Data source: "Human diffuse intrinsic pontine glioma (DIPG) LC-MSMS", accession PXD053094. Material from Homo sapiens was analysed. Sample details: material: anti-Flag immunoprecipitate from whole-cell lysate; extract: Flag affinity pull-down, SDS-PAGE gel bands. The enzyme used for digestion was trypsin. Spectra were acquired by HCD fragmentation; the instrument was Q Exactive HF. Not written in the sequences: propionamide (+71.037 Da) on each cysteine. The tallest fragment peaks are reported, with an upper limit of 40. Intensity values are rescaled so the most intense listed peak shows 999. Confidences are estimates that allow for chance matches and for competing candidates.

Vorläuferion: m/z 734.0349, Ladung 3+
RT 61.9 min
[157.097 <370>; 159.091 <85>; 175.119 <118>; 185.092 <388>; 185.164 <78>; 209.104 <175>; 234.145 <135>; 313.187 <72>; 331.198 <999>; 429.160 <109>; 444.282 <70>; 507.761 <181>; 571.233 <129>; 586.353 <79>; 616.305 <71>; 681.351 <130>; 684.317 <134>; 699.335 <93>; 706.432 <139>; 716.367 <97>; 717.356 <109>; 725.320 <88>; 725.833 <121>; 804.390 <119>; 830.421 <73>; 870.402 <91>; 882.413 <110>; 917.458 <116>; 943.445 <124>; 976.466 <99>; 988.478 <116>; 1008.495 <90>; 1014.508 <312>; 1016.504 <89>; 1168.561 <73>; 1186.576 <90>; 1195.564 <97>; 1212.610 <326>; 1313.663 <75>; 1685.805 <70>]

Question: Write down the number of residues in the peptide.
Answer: Residues: 21.

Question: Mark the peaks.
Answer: 234.145 = y2+ +SK, 331.198 = y3+ +P, 444.282 = y4+ +I, 586.353 = y6+ +AA, 830.421 = y8+ +ED, 917.458 = y9+ +S, 1014.508 = y10+ +P, 507.761 = y10++, 1212.610 = y12+ +PT, 1313.663 = y13+ +T, 1008.495 = y19++, 185.092 = b2+ +SP, 988.478 = b9+, 1186.576 = b11+ +PT, 313.187 = y3-H2O+, 717.356 = y14-NH3++, 1168.561 = b11-H2O+, 157.097 = a2+, 429.160 = int PSED, 571.233 = int PSEDAA

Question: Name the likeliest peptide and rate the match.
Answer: SPSTTYLHTPTPSEDAAIPSK (0.99)

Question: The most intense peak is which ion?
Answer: The m/z 331.198 peak is y3+, meaning the last 3 residues (PSK), charge 1+.

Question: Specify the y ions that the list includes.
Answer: y2, y3, y4, y6, y8, y9, y10, y12, y13 and y19.

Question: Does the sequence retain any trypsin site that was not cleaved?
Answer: Missed sites: 0.

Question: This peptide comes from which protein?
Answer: Chromatin assembly factor 1 subunit A (CHAF1A, Q13111), residues 775 to 795.